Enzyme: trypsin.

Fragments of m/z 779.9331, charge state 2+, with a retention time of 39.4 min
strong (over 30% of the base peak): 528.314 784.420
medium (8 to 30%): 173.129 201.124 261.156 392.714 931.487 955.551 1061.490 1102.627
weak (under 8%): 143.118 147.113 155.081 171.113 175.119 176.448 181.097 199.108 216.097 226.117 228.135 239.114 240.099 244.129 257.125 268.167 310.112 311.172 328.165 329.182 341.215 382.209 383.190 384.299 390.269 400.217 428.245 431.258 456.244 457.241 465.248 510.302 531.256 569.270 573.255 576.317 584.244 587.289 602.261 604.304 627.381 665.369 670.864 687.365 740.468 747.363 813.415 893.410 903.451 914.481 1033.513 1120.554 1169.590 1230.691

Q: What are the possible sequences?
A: SLQQFNTLVPGINK (99%)

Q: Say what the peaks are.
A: {"y1": 147.113, "y2": 261.156, "y4": 431.258, "y5": 528.314, "y6": 627.381, "y7": 740.468, "y9": 955.551, "y10": 1102.627, "y11": 1230.691, "b2": 201.124, "b3": 329.182, "b4": 457.241, "b5": 604.304, "y2-NH3": 244.129, "y12-H2O++": 670.864, "b3-H2O": 311.172, "b8-H2O": 914.481, "a2": 173.129, "a5": 576.317, "int. GI-CO": 143.118, "int. PG": 155.081, "int. GI": 171.113, "int. NT": 216.097, "int. IN": 228.135, "int. QQ": 257.125, "int. PGI": 268.167, "int. PGIN": 382.209}

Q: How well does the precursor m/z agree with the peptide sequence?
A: Using the theoretical m/z of 779.9330, one obtains an error of +0.1 ppm.

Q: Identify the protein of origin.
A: Midasin (MDN1, A0A1P8AUY4), residues 290 to 303 (not unique: other genes encoding it, 4).

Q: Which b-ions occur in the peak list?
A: b2, b3, b4 and b5.

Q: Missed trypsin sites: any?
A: It has none.